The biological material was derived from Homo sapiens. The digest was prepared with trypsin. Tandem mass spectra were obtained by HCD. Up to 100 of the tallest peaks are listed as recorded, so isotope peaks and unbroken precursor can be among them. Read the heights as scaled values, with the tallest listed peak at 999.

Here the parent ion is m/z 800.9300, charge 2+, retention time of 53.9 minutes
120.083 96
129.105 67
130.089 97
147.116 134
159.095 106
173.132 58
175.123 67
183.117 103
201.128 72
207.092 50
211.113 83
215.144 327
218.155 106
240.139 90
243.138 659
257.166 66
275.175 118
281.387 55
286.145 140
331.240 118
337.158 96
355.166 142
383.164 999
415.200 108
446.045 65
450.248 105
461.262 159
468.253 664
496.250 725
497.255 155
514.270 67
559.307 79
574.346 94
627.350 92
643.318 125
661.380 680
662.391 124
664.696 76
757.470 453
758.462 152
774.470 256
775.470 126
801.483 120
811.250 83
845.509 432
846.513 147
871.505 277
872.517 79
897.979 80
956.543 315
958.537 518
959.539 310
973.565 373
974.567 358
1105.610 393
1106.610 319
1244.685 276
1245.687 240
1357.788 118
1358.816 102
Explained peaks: [(147.116, "y1 +K"), (275.175, "y2 +Q"), (461.262, "y3 +W"), (574.346, "y4 +L"), (661.380, "y5 +S"), (774.470, "y6 +L"), (845.509, "y7 +A"), (973.565, "y8 +Q"), (1244.685, "y11 +GDV"), (243.138, "b2 +LE"), (627.350, "b6"), (129.105, "y1-H2O"), (130.089, "y1-NH3"), (257.166, "y2-H2O"), (956.543, "y8-NH3"), (215.144, "a2"), (159.095, "immonium W"), (775.470, "y6 isotope"), (846.513, "y7 isotope"), (974.567, "y8 isotope"), (1245.687, "y11 isotope")]
Assignment: LELGDVQALSLWQK isolated at M+1
How sure: low, 50%
Other contenders: LELGDVQ[Deamidated]ALSLWQK - very low, 35%
A deamidated peptide is hard to tell from a heavier isotope of the unmodified one.
Taxon: Homo sapiens
Measured neutral mass: 1599.845 Da (M+1 peak)